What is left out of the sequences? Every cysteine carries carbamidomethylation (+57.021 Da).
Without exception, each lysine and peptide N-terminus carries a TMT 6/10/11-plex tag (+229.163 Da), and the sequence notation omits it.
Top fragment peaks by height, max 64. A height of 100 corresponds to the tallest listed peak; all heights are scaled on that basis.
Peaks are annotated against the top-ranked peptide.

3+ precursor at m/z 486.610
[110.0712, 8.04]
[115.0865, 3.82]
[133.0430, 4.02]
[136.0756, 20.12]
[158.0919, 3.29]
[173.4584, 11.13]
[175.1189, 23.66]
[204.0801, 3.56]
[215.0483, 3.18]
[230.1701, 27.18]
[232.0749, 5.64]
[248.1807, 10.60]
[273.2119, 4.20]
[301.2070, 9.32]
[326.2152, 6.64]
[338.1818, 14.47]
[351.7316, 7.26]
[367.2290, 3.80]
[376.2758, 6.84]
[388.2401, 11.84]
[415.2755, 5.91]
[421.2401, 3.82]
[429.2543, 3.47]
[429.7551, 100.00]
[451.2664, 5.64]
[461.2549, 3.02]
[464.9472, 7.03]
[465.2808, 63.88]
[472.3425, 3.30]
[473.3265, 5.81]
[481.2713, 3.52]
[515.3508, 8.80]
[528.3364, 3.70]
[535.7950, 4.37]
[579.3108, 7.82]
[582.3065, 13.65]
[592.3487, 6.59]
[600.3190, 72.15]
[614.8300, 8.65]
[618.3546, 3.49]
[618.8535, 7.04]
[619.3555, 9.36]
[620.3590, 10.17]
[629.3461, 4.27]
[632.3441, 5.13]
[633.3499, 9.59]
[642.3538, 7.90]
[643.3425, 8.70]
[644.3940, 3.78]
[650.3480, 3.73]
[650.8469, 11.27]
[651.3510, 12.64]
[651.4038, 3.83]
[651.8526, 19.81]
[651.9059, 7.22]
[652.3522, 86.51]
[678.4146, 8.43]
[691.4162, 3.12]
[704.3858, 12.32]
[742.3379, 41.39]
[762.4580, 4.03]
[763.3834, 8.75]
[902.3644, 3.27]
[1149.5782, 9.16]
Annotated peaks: 429.7551 [y4++]; 600.3190 [b4]; 230.1701 [tag ion]; 175.1189 [y1]; 136.0756 [imm Y]; 582.3065 [b4-H2O]; 388.2401 [b2]; 633.3499 [b7-H2O++]; 301.2070 [b1]; 515.3508 [y2-NH3]; 763.3834 [b5]; 678.4146 [y3-NH3]; 642.3538 [b7++]; 579.3108 [y7++]; 535.7950 [y6++]; 273.2119 [a1]; 421.2401 [y4-NH3++]; 158.0919 [y1-NH3]
Putative IDs:
1) ASPDYYKR (95%)
Modified residues: only the fixed ones
Bonds covered: 5 of 7
Source protein: Pyruvate dehydrogenase E1 component subunit alpha, testis-specific form, mitochondrial (PDHA2, P29803)
Protein positions: 236-243
Protein's organism: Homo sapiens
Precursor neutral mass: 1456.808 Da
Specificity: one end was not made by the enzyme
Residues whose order the peaks leave open: P3-D4, Y6-K7

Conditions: The sample analysed here came from Homo sapiens. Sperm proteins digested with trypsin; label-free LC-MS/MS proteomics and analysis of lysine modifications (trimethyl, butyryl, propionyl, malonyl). Proteolysis was carried out with trypsin. These are HCD spectra acquired on Orbitrap Fusion.